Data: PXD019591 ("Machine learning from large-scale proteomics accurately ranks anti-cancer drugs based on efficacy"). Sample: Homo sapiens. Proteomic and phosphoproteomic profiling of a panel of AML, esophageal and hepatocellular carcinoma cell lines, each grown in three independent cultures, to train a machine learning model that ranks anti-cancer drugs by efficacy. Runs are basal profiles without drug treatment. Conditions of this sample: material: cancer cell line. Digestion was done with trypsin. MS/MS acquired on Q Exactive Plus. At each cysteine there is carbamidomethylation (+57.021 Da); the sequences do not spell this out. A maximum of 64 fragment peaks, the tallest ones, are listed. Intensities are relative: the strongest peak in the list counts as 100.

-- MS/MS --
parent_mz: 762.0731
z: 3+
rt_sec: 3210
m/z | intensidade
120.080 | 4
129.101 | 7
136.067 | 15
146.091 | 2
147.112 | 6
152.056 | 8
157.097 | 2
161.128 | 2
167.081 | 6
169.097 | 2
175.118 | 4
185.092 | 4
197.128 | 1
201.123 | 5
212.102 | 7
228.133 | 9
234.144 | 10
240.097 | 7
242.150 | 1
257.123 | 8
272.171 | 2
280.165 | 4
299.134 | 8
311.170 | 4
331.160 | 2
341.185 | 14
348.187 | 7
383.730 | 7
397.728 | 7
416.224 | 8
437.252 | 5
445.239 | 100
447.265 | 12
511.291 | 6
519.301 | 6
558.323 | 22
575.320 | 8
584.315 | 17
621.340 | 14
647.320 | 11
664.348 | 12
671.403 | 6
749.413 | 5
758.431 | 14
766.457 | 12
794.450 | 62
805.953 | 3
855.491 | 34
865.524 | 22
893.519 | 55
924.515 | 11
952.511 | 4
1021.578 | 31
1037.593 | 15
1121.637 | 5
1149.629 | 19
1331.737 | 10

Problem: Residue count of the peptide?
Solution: 21 amino acid residues.

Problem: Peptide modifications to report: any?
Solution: Yes, modified as follows: phosphorylation on S13.

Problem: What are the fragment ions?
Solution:
129.101  y1-H2O
147.112  y1
157.097  internal-PS-CO
167.081  internal-PS-H2O
169.097  internal-PA
185.092  internal-PS
201.123  internal-SL
212.102  internal-PN
228.133  internal-VQ
234.144  y2
242.150  internal-QL
257.123  internal-QQ
299.134  internal-PNS
331.160  y3-NH3
341.185  b7^2+
348.187  y3
397.728  b8^2+
416.224  b4
445.239  y4
447.265  b9^2+
511.291  b10^2+
519.301  y10-H3PO4^2+
558.323  y5
575.320  b11^2+
584.315  b6
671.403  y6
758.431  y7
766.457  a8
794.450  b8
855.491  y8
865.524  a9
893.519  b9
924.515  y9-H3PO4
1021.578  b10
1037.593  y10-H3PO4
1121.637  a11
1149.629  b11
1331.737  b13-H3PO4

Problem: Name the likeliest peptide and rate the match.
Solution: TASRPAPLVQQLS(ph)PSLLPNSK - very strong, 99%

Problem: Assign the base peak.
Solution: At m/z 445.239: y4, corresponding to the last 4 residues (PNSK), charge 1+.

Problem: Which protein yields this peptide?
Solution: ATPase MORC2 (MORC2, Q9Y6X9), residues 684 to 704.

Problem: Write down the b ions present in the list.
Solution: b4, b6, b7, b8, b9, b10 and b11.